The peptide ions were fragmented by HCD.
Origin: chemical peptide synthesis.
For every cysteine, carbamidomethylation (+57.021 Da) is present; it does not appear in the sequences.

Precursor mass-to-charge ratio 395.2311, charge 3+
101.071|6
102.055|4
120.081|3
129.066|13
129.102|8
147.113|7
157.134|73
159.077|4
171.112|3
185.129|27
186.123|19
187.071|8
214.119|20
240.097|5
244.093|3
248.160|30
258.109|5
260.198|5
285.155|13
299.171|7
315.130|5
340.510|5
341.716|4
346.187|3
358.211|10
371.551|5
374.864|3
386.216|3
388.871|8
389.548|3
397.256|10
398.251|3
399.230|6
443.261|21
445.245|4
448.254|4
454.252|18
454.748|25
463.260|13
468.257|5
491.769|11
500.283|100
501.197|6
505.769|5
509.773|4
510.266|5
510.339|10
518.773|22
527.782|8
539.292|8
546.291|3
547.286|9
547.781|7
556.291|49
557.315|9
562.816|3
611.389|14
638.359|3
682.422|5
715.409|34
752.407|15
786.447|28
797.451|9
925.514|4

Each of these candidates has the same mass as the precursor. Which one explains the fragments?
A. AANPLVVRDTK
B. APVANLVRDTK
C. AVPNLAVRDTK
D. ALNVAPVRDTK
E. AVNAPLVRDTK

D (ALNVAPVRDTK).

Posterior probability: 99%
Fragment annotation: y1 at 147.113 | y2 at 248.160 | y6 at 715.409 | y6++ at 358.211 | y7 at 786.447 | y8++ at 443.261 | y9++ at 500.283 | y10+++ at 371.551 | b2 at 185.129 | b3 at 299.171 | y1-H2O at 129.102 | y9-NH3++ at 491.769 | a2 at 157.134 | int. VA at 171.112 | int. NV-CO at 186.123 | int. NV at 214.119 | int. NVA at 285.155 | int. PVRD at 468.257